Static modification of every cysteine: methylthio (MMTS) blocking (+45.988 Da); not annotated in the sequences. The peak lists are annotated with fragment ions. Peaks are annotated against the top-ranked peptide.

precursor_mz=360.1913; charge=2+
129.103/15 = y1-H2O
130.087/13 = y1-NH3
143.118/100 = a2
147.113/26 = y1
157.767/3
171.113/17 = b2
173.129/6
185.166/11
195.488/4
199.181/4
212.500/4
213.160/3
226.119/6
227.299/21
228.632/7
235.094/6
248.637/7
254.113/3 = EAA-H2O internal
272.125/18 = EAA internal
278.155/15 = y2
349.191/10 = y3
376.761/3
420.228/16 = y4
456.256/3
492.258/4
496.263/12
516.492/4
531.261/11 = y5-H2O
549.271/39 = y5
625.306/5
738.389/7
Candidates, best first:
  GLEAAMK 0.99
Modified residues: none; Chemical formula: C30H54N8O10S; Monoisotopic mass: 718.3684 Da; Explained intensity: 70%; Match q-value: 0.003; Source protein: Large ribosomal subunit protein uL5c (RPL5, O04603); Location: 104-110; Protein's organism: Arabidopsis thaliana; Order not fixed by the main ion series: G1-L2

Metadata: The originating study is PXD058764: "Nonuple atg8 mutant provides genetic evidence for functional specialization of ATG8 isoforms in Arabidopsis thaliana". Origin (species): Arabidopsis thaliana. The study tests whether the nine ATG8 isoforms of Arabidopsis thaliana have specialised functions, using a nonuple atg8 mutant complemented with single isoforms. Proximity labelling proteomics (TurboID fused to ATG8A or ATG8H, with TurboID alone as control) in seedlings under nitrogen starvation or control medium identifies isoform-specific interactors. Experimental condition: strain: Col-0; material: seedlings, 7-day-old; extract: streptavidin pull-down of biotinylated proteins, on-bead trypsin digest. Protease for the digest: trypsin. The mass spectrometer used was Orbitrap Exploris 480, with HCD as the fragmentation method.